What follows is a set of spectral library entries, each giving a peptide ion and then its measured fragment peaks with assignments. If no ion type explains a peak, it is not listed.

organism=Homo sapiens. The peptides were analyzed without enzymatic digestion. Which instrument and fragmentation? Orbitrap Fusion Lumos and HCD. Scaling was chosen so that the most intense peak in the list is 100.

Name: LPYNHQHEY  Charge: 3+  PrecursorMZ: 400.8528
110.071 51 Imm-H
136.076 100 Imm-Y
182.081 33 y1
293.113 57 y2-H2O
380.168 19 int. NHQ
448.183 39 y3
495.707 20 y7^2+
544.234 41 y8^2+
640.284 29 int. PYNHQ
713.301 29 y5
777.345 24 int. PYNHQH
809.333 20 y6-H2O
810.323 20 y6-NH3
827.344 42 y6
990.408 28 y7
Confidence in the match: 99%

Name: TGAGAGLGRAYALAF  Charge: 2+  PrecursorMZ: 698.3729
120.081 76 Imm-F
131.081 21 a2
136.076 71 Imm-Y
159.077 38 b2
166.086 48 y1
230.114 25 b3
237.123 35 y2
868.473 30 y8
975.494 27 b11
1018.541 32 a12
1038.578 52 y10
1046.537 100 b12
1131.625 25 a13
1159.617 49 b13
1166.631 33 y12
1230.659 22 b14
Confidence in the match: 99%

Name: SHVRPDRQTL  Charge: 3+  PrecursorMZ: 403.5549
110.071 19 Imm-H
197.103 13 a2
207.088 7 b2-H2O
225.098 38 b2
374.544 67 y9^3+
424.728 6 b7^2+
443.249 6 y7^2+
492.783 100 y8^2+
517.308 5 y4
561.312 20 y9^2+
729.388 19 y6
Confidence in the match: 99%

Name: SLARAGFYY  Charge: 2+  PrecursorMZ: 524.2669
120.081 12 Imm-F
136.076 100 Imm-Y
173.129 41 a2
182.081 58 y1
201.124 11 b2
345.144 19 y2
428.261 8 b4
556.320 10 b6
675.394 30 a7
703.389 99 b7
776.374 6 y6
838.458 58 a8
847.410 60 y7
866.452 86 b8
Confidence in the match: 99%

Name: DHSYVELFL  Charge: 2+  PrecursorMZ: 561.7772
110.071 6 Imm-H
120.081 100 Imm-F
132.102 26 y1
136.076 3 Imm-Y
253.093 13 b2
261.159 8 y2-H2O
279.170 35 y2
322.114 4 b3-H2O
340.125 11 b3
366.154 3 b6^2+
475.191 3 a4
485.178 10 b4-H2O
503.189 16 b4
574.262 3 a5
602.257 24 b5
703.308 4 a6
713.286 7 b6-H2O
731.300 95 b6
816.390 14 a7
826.372 12 b7-H2O
844.384 72 b7
963.459 4 a8
991.449 9 b8
Confidence in the match: 99%